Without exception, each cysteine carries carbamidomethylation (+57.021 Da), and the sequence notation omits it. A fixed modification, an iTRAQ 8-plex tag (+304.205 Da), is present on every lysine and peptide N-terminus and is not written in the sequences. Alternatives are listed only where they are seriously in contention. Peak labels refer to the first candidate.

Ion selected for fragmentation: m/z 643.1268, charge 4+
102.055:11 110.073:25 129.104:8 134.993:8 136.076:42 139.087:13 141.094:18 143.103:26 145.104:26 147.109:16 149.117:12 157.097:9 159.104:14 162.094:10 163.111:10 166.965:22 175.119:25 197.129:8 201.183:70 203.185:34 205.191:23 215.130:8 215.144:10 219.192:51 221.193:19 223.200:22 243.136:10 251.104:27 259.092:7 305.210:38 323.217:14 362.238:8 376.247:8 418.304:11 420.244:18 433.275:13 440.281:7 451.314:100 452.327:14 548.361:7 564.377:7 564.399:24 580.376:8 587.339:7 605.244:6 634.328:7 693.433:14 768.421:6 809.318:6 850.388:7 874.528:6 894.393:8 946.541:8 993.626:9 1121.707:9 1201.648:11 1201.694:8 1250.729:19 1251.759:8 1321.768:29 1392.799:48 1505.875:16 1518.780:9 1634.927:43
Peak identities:
| m/z | ion |
|---|---|
| 451.314 | y1+ |
| 564.399 | y2+ |
| 693.433 | y3+ |
| 433.275 | b1+ |
| 993.626 | b3+ |
| 1121.707 | b4+ |
| 1250.729 | b5+ |
| 1321.768 | b6+ |
| 1392.799 | b7+ |
| 1505.875 | b8+ |
| 1634.927 | b9+ |
| 874.528 | b10++ |
| 102.055 | immonium E |
| 305.210 | intact tag |
Best match: QKQQEAALELEELK
Match confidence: 0.99
Modified residues: only the fixed ones | Backbone bonds with an ion: 12 of 13 | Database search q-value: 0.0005 | Taxon: Felis catus | Measured neutral mass: 2568.478 Da

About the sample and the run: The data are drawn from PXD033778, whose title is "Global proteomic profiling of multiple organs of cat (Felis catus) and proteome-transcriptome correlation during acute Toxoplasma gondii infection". Taxon: Felis catus. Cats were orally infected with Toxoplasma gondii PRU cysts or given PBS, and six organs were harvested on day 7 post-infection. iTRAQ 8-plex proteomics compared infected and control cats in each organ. The sample: time: 7 days post-infection. The protein sample was treated with trypsin for digestion. The instrument was TripleTOF 5600.